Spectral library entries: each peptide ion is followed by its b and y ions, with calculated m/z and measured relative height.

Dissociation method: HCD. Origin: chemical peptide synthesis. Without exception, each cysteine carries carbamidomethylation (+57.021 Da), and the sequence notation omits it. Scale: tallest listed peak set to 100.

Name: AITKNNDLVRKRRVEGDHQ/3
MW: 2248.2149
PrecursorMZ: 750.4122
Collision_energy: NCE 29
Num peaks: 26
147.076 19 y1
185.128 14 b2
284.135 100 y2
286.176 4 b3
414.271 1 b4
456.184 7 y4
528.314 1 b5
562.800 1 y9²⁺
642.357 1 b6
684.295 1 y6
690.384 2 y11²⁺
705.420 2 b12²⁺
746.926 30 y12²⁺
757.384 12 b7
783.471 3 b13²⁺
804.440 2 y13²⁺
833.005 3 b14²⁺
861.461 4 y14²⁺
870.468 1 b8
897.526 6 b15²⁺
918.483 16 y15²⁺
926.037 3 b16²⁺
982.530 8 y16²⁺
983.551 89 b17²⁺
1033.054 23 y17²⁺
1052.080 6 b18²⁺

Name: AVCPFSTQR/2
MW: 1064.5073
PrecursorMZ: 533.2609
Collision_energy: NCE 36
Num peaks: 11
171.113 11 b2
175.119 10 y1
303.178 2 y2
331.143 7 b3
368.193 13 y6²⁺
404.225 6 y3
448.208 7 y7²⁺
491.257 22 y4
638.326 28 y5
735.378 100 y6
895.409 26 y7

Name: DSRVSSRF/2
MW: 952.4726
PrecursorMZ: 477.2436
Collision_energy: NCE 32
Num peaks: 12
166.086 8 y1
203.066 3 b2
359.167 3 b3
376.214 2 y6²⁺
394.704 8 b7²⁺
409.219 2 y3
419.730 100 y7²⁺
458.236 2 b4
496.251 14 y4
545.268 2 b5
595.320 16 y5
632.300 3 b6

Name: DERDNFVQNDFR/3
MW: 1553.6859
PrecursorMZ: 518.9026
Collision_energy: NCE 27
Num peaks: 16
175.119 3 y1
315.628 2 b5²⁺
322.187 26 y2
340.162 5 y5²⁺
389.162 13 b6²⁺
389.696 1 y6²⁺
437.214 6 y3
438.696 2 b7²⁺
516.205 1 b4
551.257 33 y4
630.248 23 b5
655.815 1 y10²⁺
679.316 100 y5
777.316 90 b6
876.385 15 b7
1004.443 1 b8

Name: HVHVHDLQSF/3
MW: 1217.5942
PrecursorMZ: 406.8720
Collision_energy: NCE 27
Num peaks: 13
166.086 63 y1
237.135 19 b2
253.118 28 y2
305.664 8 b5²⁺
363.178 100 b6²⁺
374.194 6 b3
419.720 47 b7²⁺
473.262 8 b4
483.749 45 b8²⁺
527.265 13 b9²⁺
610.321 6 b5
725.348 11 b6
838.432 12 b7

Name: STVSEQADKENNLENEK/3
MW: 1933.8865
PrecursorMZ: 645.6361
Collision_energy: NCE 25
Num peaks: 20
147.113 1 y1
189.087 21 b2
288.155 3 b3
375.187 3 b4
390.198 3 y3
519.241 6 y4
559.278 2 y9²⁺
595.270 1 b11²⁺
616.791 5 y10²⁺
632.325 4 y5
652.310 13 y11²⁺
708.834 2 b13²⁺
716.339 16 y12²⁺
746.368 3 y6
780.860 19 y13²⁺
824.376 100 y14²⁺
860.411 3 y7
873.911 67 y15²⁺
924.435 2 y16²⁺
989.453 2 y8

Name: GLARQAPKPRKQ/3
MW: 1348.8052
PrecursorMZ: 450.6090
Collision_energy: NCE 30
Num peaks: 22
147.076 6 y1
171.113 7 b2
263.658 2 b5²⁺
264.666 10 y4²⁺
275.171 2 y2
299.177 7 b6²⁺
347.703 7 b7²⁺
377.240 14 y6²⁺
398.251 5 b4
411.751 3 b8²⁺
412.759 3 y7²⁺
431.272 1 y3
526.310 10 b5
528.325 100 y4
538.328 3 b10²⁺
554.839 3 y9²⁺
590.357 24 y10²⁺
597.347 53 b6
602.375 10 b11²⁺
656.420 9 y5
753.473 18 y6
822.494 4 b8

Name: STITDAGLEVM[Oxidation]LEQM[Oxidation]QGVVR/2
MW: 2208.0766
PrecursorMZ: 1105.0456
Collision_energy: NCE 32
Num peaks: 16
175.119 100 y1
189.087 14 b2
274.187 60 y2
403.219 24 b4
430.277 61 y4
518.246 12 b5
558.336 23 y5
589.283 16 b6
646.304 17 b7
705.371 51 y6
833.430 51 y7
962.472 72 y8
1075.556 61 y9
1222.592 80 y10
1321.660 51 y11
1450.703 21 y12